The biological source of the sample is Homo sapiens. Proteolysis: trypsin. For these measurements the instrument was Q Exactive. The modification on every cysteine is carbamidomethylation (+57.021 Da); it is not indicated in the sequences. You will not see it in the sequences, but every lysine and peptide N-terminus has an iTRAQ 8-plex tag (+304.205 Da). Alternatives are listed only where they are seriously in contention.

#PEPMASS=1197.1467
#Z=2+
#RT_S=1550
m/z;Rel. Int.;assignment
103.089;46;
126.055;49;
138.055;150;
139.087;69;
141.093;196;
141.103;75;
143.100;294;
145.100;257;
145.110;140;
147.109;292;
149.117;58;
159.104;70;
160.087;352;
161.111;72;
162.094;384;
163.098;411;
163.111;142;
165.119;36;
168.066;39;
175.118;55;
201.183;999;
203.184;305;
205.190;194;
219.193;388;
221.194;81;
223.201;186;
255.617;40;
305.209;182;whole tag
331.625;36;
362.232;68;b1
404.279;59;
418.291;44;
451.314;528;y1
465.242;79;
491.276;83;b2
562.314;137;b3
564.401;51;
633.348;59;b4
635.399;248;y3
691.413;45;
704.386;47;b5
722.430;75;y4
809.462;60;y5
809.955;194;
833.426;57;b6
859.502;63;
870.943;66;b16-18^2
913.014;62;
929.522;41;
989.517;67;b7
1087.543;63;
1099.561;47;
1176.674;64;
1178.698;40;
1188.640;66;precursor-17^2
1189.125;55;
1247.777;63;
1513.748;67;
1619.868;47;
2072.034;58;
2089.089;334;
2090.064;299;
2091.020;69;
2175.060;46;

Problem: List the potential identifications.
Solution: GEAAAERPGEAAVASSPSK - 99%

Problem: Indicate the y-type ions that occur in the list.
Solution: y1, y3, y4 and y5.

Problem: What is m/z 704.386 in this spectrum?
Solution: m/z 704.386 is labelled b5, which refers to the first 5 residues (GEAAA), charge 1+.